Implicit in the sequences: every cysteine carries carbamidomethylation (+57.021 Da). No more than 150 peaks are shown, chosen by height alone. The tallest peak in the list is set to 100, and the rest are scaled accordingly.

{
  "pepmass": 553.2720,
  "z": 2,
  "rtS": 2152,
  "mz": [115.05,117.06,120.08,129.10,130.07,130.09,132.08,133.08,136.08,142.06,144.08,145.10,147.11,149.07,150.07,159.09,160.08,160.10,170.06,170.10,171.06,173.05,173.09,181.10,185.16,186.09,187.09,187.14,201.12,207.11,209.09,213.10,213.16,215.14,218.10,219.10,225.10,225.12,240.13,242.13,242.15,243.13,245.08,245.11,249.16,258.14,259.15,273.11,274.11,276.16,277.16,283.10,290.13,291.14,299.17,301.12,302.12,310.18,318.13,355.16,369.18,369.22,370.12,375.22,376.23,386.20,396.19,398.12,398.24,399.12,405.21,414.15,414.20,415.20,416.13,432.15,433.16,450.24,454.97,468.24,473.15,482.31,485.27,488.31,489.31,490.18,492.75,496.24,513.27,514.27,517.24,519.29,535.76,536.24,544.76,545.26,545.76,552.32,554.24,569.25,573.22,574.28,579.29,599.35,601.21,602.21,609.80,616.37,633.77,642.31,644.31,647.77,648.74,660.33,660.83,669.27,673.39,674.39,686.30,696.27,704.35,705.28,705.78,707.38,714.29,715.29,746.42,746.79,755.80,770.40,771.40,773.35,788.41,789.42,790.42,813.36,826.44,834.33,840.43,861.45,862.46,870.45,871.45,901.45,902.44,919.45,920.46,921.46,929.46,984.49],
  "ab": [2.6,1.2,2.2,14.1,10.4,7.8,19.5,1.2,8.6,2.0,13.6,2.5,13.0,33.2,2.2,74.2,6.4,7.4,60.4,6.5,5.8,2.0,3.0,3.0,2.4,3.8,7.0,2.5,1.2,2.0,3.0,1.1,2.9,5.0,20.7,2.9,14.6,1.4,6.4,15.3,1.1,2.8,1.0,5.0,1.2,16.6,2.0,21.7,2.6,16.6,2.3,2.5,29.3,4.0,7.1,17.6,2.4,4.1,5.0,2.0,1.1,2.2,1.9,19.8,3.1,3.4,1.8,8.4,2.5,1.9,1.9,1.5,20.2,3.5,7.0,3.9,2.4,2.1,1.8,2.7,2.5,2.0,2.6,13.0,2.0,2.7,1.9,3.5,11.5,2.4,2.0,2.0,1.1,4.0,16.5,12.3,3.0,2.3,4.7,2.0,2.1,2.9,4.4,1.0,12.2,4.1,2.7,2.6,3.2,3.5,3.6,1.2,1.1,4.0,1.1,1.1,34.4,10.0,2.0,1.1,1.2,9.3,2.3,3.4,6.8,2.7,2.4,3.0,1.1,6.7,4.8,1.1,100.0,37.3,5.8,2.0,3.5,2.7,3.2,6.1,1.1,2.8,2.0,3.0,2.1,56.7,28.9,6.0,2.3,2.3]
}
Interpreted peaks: y7 at 788.41, imm W at 159.09, y8 at 919.45, y7 isotope at 789.42, y6 at 673.39, a2 at 290.13, y8 isotope at 920.46, internal DGQL at 414.20, y3 at 375.22, internal DGQ at 301.12, y2-H2O at 258.14, y2 at 276.16, precursor-NH3++ at 544.76, y1-H2O at 129.10, y4 at 488.31, y1 at 147.11, precursor-NH3++ isotope at 545.26, b5-NH3 at 601.21, y6 isotope at 674.39, y1-NH3 at 130.09, imm W isotope at 160.10, internal GQL at 299.17, b6-NH3 at 714.29, y7-H2O at 770.40, y8 2nd isotope at 921.46, y7 2nd isotope at 790.42, b2 at 318.13, b5-NH3 isotope at 602.21, a2 isotope at 291.14, internal MDGQ at 432.15, internal GQ at 186.09, internal DGQL isotope at 415.20, y7-NH3++ at 386.20, y3 isotope at 376.23, y8-H2O at 901.45, precursor-NH3++ 2nd isotope at 545.76, internal LV at 213.16, b6-NH3 isotope at 715.29, b4 at 490.18, y5 at 616.37, internal GQLV at 398.24, internal LV-CO at 185.16, internal DGQ isotope at 302.12, internal MDGQ isotope at 433.16, y2 isotope at 277.16, internal DG at 173.05, y2-H2O isotope at 259.15, b7-NH3 at 813.36, y4 isotope at 489.31, internal QL at 242.15
Peptide matches:
1. WMDGQLVEK, 99%
Formula: C49H76N12O15S
Calculated mass: 1104.5274 Da
Precursor error: +1.9 ppm
Share of listed intensity explained: 58%
Cleavages seen: 8 of 8

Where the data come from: Source species: Homo sapiens. Fragmentation was done with HCD.